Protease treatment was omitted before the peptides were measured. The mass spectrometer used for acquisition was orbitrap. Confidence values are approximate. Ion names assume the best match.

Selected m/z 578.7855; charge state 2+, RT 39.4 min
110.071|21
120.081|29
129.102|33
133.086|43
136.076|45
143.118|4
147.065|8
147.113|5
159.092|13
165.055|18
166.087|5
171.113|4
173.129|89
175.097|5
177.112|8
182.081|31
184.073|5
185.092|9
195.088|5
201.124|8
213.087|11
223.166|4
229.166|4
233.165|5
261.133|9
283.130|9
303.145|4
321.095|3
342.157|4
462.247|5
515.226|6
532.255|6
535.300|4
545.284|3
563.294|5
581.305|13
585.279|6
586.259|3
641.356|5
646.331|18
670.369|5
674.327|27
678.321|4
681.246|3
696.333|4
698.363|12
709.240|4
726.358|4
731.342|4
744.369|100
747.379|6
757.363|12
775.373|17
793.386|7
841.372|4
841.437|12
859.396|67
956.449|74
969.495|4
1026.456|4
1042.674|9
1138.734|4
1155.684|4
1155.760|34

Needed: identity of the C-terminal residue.
It is tyrosine (Y).

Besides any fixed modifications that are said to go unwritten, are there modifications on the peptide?
No.

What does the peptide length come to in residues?
Its length is 10 residues.

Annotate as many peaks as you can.
| m/z | ion |
|---|---|
| 744.369 | y6 |
| 173.129 | a2 |
| 956.449 | y8 |
| 859.396 | y7 |
| 136.076 | imm(Y) |
| 182.081 | y1 |
| 674.327 | internal PDYRAA |
| 581.305 | y5 |
| 213.087 | internal PD |
| 185.092 | internal PD-CO |
| 283.130 | y2 |
| 201.124 | b2 |
| 532.255 | internal PDYR |
| 462.247 | internal YRAA |
| 563.294 | y5-H2O |
| 726.358 | y6-H2O |

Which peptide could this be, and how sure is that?
SLPDYRAATY (prob. 0.99)